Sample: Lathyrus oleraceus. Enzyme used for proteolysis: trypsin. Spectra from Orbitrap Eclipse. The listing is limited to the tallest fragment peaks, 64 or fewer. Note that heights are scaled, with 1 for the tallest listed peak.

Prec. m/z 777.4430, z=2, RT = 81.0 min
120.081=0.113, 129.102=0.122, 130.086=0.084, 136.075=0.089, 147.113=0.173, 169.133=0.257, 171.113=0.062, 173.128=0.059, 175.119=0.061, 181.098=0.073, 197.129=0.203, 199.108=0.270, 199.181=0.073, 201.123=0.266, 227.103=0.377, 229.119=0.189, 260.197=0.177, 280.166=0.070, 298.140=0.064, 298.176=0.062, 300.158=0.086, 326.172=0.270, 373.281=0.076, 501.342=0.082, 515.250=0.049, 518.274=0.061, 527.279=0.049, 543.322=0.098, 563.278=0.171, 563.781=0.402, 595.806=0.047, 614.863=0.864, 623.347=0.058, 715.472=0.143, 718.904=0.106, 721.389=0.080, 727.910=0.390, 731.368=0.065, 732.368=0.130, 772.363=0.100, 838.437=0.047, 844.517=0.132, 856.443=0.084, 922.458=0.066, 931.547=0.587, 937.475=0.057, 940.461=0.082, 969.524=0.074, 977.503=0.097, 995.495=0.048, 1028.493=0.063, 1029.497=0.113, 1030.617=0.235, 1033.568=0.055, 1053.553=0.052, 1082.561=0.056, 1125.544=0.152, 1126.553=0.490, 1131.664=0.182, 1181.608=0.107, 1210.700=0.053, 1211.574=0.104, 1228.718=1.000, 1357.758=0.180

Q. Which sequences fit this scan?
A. VPEPTVSETIQILK (confidence 99%)

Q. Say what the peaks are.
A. {"y11": 1228.718, "y11(2+)": 614.863, "y8": 931.547, "y13(2+)": 727.910, "int. PE": 227.103, "int. PT": 199.108, "b3": 326.172, "int. TV": 201.123, "a2": 169.133, "y9": 1030.617, "b2": 197.129, "y10": 1131.664, "y12": 1357.758, "y2": 260.197, "y1": 147.113, "y6": 715.472, "y7": 844.517, "y1-18": 129.102, "b11": 1181.608, "y13-18(2+)": 718.904, "y1-17": 130.086, "y4": 501.342, "b9": 940.461, "y3": 373.281, "int. PT-18": 181.098, "b9-18": 922.458, "int. PT-28": 171.113, "a3": 298.176, "int. TV-28": 173.128, "b6": 623.347, "y11-18": 1210.700, "b10": 1053.553}

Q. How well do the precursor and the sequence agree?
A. The theoretical value, m/z 777.4429, yields a relative error of +0.1 ppm.